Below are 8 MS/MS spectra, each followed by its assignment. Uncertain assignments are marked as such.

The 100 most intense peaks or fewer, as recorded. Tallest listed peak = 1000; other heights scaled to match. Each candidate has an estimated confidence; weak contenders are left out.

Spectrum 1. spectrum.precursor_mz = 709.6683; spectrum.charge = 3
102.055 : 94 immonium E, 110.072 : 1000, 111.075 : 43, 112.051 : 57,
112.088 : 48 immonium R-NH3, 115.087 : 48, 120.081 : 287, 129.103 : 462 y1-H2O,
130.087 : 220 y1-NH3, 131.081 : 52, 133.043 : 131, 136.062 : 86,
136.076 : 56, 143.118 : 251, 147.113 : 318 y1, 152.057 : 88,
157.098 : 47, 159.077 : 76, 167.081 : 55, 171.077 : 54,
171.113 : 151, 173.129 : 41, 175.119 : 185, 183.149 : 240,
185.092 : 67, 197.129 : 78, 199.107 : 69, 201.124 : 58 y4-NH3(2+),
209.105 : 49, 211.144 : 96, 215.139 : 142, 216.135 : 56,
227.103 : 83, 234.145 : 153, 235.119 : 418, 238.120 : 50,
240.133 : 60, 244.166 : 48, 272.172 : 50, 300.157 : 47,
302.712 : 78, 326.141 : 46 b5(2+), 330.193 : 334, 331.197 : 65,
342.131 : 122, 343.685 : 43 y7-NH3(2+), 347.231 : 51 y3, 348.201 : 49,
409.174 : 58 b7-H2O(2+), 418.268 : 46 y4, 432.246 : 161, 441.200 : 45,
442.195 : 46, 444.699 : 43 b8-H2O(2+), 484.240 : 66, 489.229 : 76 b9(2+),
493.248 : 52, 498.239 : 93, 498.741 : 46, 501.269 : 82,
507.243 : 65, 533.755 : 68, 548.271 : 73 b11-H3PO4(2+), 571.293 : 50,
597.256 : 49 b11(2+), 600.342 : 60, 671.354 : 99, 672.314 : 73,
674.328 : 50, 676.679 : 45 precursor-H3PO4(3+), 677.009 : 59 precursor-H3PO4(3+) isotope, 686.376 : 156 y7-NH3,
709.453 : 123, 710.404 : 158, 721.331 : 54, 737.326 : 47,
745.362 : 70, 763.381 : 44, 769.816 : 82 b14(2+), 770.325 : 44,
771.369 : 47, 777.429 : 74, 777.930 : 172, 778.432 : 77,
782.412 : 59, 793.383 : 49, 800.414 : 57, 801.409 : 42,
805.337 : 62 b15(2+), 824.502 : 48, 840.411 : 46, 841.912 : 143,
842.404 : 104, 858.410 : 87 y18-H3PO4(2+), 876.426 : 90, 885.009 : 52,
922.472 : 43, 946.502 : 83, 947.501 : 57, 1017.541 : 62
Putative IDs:
  RRS(ph)NGPSAATDTEDAVASLK at M+1 [0.55]
  RRSNGPS(ph)AATDTEDAVASLK at M+1 [0.20]
  RRSNGPSAAT(ph)DTEDAVASLK at M+1 [0.10]
Positional isomers that this scan does not fully resolve.

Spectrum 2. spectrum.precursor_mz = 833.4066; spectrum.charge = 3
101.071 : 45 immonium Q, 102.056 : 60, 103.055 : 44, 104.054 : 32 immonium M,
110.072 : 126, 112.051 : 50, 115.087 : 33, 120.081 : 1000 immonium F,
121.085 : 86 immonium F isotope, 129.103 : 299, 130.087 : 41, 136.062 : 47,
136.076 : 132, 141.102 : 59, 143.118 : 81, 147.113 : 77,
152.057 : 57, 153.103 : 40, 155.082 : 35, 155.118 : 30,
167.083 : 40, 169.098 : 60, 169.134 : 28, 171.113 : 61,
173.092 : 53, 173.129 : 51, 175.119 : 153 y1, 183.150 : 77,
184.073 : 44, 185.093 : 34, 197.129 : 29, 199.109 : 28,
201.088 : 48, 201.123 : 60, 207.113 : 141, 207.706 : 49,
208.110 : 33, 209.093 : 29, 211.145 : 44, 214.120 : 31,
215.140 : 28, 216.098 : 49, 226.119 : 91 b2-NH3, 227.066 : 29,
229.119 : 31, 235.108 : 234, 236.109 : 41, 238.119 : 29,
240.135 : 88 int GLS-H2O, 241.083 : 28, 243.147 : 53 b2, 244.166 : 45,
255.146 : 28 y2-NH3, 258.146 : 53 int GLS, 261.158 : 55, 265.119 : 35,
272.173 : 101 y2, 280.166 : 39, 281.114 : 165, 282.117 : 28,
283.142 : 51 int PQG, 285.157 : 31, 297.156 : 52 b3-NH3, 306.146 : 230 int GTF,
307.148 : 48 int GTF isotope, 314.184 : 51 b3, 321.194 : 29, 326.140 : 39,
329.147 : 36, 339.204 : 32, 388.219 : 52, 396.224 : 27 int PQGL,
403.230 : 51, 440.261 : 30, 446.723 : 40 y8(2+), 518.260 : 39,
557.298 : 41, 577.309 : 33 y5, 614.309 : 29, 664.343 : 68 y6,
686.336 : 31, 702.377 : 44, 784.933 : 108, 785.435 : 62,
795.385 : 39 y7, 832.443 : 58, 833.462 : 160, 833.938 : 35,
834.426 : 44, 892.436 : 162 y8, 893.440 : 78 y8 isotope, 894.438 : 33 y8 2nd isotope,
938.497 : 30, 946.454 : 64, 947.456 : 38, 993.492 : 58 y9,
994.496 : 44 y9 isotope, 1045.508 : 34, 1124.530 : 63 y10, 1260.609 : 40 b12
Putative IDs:
  NKAPQGLSISS(ph)PIMTPMSGTFPR at M+1 [0.65]
  NKAPQGLSIS(ph)SPIMTPMSGTFPR at M+1 [0.25]
  NKAPQGLS(ph)ISSPIMTPMSGTFPR at M+1 [0.05]
Positional isomers that this scan does not fully resolve.

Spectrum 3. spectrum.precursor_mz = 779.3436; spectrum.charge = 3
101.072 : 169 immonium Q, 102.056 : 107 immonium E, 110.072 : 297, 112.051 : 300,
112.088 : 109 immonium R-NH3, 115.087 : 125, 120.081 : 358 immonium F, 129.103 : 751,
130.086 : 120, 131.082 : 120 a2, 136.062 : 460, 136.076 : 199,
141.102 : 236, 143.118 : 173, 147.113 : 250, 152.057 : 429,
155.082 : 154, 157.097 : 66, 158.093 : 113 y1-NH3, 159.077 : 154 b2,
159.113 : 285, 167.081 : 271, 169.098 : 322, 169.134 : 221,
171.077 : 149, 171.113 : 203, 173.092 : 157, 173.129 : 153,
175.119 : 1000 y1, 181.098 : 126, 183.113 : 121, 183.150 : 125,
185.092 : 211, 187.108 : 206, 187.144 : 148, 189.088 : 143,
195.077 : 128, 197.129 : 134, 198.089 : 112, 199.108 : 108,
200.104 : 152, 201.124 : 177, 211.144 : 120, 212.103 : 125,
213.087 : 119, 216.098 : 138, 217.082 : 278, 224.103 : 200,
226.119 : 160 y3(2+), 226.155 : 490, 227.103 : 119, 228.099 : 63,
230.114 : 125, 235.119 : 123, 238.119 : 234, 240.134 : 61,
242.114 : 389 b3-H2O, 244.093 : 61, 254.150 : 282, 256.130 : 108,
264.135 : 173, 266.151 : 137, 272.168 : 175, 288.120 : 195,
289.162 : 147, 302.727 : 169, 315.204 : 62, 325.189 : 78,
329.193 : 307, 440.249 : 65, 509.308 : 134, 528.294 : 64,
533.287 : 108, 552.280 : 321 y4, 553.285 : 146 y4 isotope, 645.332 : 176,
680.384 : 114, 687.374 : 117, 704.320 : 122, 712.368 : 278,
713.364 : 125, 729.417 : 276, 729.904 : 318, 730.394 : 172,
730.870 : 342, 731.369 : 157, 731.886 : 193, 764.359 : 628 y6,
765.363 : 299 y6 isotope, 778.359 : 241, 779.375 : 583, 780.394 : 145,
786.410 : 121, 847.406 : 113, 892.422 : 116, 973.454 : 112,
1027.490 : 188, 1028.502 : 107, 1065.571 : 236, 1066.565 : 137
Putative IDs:
  ASTIQS(ph)PVKDTSEM(ox)PDTFER at M+1 [0.40]
  ASTIQSPVKDTS(ph)EM(ox)PDTFER at M+1 [0.20]
  ASTIQSPVKDT(ph)SEM(ox)PDTFER at M+1 [0.10]
  something unlisted [0.30]
Positional isomers that this scan does not fully resolve.

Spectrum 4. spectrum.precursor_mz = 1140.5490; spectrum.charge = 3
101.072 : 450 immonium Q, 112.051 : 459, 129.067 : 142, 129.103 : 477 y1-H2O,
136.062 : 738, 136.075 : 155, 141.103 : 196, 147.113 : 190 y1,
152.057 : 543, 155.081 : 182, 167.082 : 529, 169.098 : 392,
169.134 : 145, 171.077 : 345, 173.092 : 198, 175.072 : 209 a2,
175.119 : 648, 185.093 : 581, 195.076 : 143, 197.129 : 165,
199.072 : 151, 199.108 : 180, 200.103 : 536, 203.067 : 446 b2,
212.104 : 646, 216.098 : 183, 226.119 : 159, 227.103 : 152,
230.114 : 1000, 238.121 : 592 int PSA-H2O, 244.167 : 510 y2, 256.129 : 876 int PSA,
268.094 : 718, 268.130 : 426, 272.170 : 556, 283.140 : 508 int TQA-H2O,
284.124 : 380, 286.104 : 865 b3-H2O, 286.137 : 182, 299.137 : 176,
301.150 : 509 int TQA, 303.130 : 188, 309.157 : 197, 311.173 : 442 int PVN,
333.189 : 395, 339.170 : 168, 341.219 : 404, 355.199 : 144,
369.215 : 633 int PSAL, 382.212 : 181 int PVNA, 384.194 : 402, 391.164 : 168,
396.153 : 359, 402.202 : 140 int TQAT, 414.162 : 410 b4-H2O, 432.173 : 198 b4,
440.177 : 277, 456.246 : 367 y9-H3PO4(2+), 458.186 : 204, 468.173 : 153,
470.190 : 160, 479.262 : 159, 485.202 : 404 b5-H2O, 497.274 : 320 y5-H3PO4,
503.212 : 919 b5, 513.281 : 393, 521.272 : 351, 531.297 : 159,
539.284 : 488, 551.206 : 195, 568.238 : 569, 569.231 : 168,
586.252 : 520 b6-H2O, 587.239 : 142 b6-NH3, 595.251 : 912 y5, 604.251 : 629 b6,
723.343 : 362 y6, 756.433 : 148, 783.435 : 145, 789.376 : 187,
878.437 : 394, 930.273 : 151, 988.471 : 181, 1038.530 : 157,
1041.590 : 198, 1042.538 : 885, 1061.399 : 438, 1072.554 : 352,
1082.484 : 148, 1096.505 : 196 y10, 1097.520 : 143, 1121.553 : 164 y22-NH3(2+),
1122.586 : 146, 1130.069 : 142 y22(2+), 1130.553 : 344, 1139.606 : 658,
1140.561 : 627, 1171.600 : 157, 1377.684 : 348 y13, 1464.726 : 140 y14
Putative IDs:
  DSTQATPSALSTPSTPVNAQSPALSASQKPSS(ph)PK at M+1 [0.55]
  DSTQATPSALSTPSTPVN(deam)AQSPALSASQKPSS(ph)PK [0.20]
  DSTQATPSALSTPSTPVNAQSPALSASQKPS(ph)SPK at M+1 [0.10]
  DSTQATPSALSTPSTPVNAQ(deam)SPALSASQKPSS(ph)PK [0.05]

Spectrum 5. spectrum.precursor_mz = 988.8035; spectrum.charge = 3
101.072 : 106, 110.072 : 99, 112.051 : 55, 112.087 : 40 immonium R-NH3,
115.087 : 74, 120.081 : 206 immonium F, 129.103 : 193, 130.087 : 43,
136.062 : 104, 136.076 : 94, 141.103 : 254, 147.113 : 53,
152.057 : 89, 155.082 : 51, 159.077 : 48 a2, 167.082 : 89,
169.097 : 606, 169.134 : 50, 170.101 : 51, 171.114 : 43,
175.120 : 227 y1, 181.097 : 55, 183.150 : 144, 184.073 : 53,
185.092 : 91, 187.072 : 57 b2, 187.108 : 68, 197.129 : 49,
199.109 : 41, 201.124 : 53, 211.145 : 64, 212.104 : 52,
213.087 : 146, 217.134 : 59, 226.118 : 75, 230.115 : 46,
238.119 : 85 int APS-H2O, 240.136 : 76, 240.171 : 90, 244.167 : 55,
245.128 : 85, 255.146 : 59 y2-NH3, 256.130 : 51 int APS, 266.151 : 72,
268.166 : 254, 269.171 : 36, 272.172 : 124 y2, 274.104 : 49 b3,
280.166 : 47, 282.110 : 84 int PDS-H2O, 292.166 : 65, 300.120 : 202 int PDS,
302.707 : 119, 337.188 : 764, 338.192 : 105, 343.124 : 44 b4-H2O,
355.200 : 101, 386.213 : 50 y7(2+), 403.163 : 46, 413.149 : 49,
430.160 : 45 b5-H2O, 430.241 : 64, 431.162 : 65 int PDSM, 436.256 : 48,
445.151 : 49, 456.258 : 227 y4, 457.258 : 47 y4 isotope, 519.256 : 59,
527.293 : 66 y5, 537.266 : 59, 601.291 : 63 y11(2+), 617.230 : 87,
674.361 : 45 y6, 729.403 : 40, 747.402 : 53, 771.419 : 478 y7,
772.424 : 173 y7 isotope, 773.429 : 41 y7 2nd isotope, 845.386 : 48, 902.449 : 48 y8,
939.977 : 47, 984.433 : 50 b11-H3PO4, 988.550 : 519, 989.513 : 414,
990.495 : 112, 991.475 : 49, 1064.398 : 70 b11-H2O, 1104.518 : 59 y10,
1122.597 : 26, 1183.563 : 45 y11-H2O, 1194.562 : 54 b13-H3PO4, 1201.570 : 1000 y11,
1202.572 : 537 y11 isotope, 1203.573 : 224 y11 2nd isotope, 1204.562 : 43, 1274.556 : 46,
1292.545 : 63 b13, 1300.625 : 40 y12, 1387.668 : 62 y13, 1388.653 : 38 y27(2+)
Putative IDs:
  DASSSPS(ph)PTATPIP(ox)AVSVPDSMPFAPSPR at M+2 [0.85]
  something unlisted [0.15]
PTMs: phosphorylation on S7 and oxidation on P14

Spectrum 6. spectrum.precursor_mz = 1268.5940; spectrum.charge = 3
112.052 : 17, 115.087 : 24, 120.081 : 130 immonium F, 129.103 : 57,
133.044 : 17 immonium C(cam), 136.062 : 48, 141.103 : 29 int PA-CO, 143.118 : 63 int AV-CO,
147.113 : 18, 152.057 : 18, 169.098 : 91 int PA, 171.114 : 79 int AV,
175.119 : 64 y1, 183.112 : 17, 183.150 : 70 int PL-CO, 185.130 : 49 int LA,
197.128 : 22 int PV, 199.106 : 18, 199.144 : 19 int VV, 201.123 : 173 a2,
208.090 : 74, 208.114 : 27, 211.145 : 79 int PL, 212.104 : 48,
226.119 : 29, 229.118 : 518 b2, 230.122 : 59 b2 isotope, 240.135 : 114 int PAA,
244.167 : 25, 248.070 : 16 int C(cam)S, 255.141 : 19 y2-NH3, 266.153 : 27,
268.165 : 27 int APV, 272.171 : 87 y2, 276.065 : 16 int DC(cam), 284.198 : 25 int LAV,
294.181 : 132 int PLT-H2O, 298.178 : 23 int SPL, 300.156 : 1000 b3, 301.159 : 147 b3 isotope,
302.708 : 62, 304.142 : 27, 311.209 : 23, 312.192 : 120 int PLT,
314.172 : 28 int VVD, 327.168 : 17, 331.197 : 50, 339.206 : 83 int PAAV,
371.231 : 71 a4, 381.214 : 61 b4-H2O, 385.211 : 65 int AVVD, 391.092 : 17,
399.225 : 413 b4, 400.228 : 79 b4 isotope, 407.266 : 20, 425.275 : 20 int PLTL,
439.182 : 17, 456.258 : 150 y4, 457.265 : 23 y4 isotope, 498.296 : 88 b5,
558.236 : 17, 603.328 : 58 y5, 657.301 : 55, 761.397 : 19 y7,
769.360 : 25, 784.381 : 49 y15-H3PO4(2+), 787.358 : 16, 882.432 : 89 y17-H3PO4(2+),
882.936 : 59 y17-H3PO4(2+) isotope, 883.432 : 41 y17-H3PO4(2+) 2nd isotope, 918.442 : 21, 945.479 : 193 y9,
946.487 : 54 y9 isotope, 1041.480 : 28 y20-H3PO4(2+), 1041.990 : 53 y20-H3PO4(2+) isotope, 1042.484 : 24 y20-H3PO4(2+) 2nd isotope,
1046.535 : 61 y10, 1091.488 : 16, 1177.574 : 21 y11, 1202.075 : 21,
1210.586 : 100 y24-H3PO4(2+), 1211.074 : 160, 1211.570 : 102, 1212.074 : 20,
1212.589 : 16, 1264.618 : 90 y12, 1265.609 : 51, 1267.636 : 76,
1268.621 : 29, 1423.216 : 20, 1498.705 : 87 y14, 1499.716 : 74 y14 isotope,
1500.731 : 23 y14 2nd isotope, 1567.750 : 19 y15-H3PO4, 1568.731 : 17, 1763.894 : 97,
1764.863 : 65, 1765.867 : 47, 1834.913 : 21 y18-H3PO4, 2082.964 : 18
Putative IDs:
  DLAVVDC(cam)SPLTLPAAVSC(cam)APVS(ph)PHSMTPSSAFPSPR at M+2 [0.99]
PTMs: carbamidomethylation on C7, carbamidomethylation on C18 and phosphorylation on S22

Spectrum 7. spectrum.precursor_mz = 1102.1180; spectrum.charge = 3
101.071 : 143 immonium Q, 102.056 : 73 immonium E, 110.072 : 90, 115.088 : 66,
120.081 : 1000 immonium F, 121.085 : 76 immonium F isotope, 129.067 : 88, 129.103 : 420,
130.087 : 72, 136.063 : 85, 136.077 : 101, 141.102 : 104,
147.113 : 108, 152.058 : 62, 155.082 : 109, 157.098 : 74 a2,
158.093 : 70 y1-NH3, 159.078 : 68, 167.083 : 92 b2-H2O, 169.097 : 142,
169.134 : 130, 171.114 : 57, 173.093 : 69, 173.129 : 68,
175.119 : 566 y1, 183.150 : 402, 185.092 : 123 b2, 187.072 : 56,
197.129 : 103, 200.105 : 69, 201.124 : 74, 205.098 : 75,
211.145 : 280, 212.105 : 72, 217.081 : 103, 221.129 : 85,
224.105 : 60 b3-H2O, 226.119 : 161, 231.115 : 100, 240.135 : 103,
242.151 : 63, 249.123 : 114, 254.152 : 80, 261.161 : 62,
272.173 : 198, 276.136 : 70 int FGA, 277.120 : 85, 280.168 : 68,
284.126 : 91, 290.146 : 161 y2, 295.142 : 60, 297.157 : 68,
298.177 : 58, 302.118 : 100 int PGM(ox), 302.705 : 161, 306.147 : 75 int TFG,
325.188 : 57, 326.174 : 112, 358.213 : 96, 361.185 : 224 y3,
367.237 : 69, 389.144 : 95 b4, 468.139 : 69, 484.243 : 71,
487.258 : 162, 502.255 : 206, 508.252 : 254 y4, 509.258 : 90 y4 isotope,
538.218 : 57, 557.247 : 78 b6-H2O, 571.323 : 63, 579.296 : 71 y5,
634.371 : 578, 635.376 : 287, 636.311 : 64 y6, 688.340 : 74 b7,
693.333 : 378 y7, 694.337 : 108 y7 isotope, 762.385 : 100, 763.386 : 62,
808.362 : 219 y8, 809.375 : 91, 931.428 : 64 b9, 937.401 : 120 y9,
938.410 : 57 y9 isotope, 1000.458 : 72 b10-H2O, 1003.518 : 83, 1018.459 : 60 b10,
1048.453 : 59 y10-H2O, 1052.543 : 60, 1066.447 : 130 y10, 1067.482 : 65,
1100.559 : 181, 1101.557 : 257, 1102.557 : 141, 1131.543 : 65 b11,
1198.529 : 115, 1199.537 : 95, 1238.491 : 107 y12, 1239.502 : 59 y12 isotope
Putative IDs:
  SPGM(ox)SVLQDSLFTFGAES(ph)DGDEEDGGAFADR at M+1 [0.75]
  SPGM(ox)SVLQDSLFT(ph)FGAESDGDEEDGGAFADR at M+1 [0.20]
Positional isomers that this scan does not fully resolve.

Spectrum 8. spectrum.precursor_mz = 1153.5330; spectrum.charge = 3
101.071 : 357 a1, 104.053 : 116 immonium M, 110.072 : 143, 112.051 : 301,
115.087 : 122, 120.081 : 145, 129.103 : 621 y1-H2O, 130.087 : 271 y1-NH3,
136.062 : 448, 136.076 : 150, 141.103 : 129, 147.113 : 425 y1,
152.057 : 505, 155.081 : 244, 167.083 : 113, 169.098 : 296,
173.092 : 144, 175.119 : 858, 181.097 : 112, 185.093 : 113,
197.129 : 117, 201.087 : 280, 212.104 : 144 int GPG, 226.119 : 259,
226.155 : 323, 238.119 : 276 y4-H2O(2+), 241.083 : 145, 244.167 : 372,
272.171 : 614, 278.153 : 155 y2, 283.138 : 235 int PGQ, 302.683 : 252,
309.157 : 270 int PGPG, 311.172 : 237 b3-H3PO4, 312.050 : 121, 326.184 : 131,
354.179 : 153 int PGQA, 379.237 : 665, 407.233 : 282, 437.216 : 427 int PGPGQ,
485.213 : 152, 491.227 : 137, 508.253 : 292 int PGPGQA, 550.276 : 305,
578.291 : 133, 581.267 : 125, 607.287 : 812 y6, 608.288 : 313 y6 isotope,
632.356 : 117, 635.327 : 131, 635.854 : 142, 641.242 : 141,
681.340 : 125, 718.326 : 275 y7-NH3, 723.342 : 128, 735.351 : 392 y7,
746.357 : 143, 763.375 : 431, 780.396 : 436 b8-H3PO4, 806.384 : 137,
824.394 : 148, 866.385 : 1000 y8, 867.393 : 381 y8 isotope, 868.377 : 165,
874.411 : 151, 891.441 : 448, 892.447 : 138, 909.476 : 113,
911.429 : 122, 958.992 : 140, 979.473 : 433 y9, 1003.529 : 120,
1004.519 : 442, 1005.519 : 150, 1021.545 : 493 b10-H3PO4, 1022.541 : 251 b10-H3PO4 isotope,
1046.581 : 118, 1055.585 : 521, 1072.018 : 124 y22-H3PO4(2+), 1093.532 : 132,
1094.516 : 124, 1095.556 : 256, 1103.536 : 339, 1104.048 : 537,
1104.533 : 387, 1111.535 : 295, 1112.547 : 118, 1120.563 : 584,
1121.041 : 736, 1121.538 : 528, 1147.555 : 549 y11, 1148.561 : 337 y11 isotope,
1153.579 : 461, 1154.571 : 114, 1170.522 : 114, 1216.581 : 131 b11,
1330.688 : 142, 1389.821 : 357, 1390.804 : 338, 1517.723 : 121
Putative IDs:
  QLS(ph)IGNGQQIPGPGQASQTS(ph)LSPAIMQGGSQMK at M+2 [0.30]
  QLS(ph)IGNGQQIPGPGQASQT(ph)SLSPAIMQGGSQMK at M+2 [0.20]
  QLS(ph)IGNGQQIPGPGQASQTSLS(ph)PAIMQGGSQMK at M+2 [0.20]
  QLS(ph)IGNGQQIPGPGQAS(ph)QTSLSPAIMQGGSQMK at M+2 [0.05]
  something unlisted [0.25]
Positional isomers that this scan does not fully resolve.

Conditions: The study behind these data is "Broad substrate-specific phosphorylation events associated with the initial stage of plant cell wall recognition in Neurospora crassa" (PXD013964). The biological source of the sample is Neurospora crassa. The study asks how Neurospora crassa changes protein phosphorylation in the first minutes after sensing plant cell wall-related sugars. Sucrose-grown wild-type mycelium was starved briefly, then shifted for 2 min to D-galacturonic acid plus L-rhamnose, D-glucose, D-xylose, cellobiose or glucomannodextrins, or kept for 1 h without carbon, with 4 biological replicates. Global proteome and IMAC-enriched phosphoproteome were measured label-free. Digestion protease: trypsin. Instrument for these spectra: Q Exactive.